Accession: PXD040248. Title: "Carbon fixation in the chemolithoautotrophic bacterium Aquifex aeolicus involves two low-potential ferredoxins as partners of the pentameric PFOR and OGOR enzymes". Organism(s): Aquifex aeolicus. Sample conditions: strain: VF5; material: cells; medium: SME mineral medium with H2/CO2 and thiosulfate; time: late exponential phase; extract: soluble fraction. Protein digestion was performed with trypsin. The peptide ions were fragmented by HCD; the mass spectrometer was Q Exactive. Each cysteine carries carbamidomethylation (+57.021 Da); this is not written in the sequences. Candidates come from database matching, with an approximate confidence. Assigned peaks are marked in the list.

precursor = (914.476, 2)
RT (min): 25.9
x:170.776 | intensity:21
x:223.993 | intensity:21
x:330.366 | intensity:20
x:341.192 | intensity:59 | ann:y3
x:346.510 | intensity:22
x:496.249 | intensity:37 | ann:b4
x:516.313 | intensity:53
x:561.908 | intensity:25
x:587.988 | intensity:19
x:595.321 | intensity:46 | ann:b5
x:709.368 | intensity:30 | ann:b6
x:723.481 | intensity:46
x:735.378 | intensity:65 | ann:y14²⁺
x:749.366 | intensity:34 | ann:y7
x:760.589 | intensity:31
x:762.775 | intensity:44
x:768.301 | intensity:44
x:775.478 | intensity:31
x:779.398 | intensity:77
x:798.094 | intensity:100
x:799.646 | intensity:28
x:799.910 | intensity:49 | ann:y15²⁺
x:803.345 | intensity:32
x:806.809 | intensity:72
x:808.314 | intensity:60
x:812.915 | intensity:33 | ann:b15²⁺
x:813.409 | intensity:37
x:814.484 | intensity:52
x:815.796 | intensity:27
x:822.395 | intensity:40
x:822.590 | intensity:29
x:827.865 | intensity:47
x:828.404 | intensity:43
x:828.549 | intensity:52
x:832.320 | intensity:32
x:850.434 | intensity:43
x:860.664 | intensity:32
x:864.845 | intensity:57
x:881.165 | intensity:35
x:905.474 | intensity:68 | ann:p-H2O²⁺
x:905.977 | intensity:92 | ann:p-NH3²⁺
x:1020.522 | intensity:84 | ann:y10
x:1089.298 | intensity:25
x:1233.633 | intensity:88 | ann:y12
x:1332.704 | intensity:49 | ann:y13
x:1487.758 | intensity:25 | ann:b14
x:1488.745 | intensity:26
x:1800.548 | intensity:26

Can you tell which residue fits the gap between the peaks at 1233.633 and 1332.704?
The difference is 99.071, which corresponds to valine (V), residue mass 99.068.

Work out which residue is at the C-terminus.
Lysine, K.

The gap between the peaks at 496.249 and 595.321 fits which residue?
The two peaks differ by 99.072; this matches valine (V), residue mass 99.068.

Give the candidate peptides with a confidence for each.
{"TKEHVNVGTIGHVDHGK": 0.99}